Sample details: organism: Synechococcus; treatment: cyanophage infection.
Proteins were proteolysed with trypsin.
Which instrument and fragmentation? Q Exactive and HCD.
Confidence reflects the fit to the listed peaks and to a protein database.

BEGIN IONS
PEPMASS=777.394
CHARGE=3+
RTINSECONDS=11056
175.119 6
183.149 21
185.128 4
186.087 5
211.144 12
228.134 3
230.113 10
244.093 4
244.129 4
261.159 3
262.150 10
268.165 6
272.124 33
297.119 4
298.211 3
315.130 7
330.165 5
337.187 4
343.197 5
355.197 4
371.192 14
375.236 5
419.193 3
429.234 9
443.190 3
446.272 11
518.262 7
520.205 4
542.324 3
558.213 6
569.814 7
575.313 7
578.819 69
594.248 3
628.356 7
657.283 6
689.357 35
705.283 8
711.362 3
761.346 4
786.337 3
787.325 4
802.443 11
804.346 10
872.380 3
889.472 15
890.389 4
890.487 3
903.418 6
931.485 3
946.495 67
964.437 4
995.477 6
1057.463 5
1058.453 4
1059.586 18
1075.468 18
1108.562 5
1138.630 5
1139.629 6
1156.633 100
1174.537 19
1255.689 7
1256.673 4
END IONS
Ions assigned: y1 = 175.119; internal-PL-CO = 183.149; internal-AI = 185.128; internal-GQ = 186.087; internal-PL = 211.144; internal-QV = 228.134; internal-DQ = 244.093; a3 = 244.129; y2 = 262.150; internal-PLG = 268.165; b3 = 272.124; internal-QEG-H2O = 297.119; internal-QEG = 315.130; a4 = 343.197; internal-PLGS = 355.197; b4 = 371.192; y3 = 375.236; internal-QEGQ = 443.190; y4 = 446.272; b5 = 518.262; internal-FDQE = 520.205; y11-H2O^2+ = 569.814; y5 = 575.313; y11^2+ = 578.819; y12^2+ = 628.356; y6 = 689.357; b7 = 761.346; y7 = 802.443; b8-H2O = 872.380; y8 = 889.472; b8 = 890.389; y9 = 946.495; b10-H2O = 1057.463; y10 = 1059.586; b10 = 1075.468; y11-H2O = 1138.630; y11-H2O isotope = 1139.629; y11 = 1156.633; b11 = 1174.537; y12 = 1255.689
First choice: GDVVFDQEGQVPLGSINEAISR - 99%
Mods: none
Share of listed intensity explained: 83%
Cleavages seen: 17 of 21
Observed mass: 2329.160 Da
Order not fixed by the main ion series: G1-V3, D6-Q7, G9-Q10